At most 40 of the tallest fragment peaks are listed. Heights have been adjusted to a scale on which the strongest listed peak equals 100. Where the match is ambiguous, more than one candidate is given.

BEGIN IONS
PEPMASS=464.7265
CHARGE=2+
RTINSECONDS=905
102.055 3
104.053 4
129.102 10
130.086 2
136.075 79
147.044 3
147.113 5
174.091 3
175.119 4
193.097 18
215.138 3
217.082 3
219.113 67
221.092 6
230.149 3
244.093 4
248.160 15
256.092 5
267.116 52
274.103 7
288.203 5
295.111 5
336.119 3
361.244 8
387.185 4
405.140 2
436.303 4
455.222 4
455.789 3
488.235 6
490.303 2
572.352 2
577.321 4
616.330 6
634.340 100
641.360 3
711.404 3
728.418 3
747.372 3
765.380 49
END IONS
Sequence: YMGSELTK
ID confidence: 0.99
Calculated mass: 927.4372 Da
Error: +1.4 ppm
Explained intensity: 72%
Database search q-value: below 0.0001
Protein match: D-3-phosphoglycerate dehydrogenase (Amuc_0705, B2UQ07)
Residues: 132-139
Organism: Akkermansia muciniphila
Observed mass: 927.438 Da
Order not fixed by the main ion series: S4-E5
Fragment matches:
m/z 102.055: imm. E
m/z 104.053: imm. M
m/z 129.102: y1-18
m/z 130.086: y1-17
m/z 136.075: imm. Y
m/z 147.113: y1
m/z 215.138: int. LT
m/z 217.082: int. SE
m/z 230.149: y2-18
m/z 248.160: y2
m/z 256.092: int. GSE-18
m/z 267.116: a2
m/z 274.103: int. GSE
m/z 295.111: b2
m/z 361.244: y3
m/z 387.185: int. GSEL
m/z 405.140: int. MGSE
m/z 577.321: y5
m/z 616.330: y6-18
m/z 634.340: y6
m/z 747.372: y7-18
m/z 765.380: y7

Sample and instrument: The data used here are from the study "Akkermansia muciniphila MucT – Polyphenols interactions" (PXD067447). The sample analysed here came from Akkermansia muciniphila ATCC BAA-835. Experimental condition: strain: MucT (ATCC BAA-835); material: cells; medium: basal medium; treatment: vehicle control; time: 12 h. Digestion protease: trypsin. Instrument: Orbitrap Exploris 480, HCD.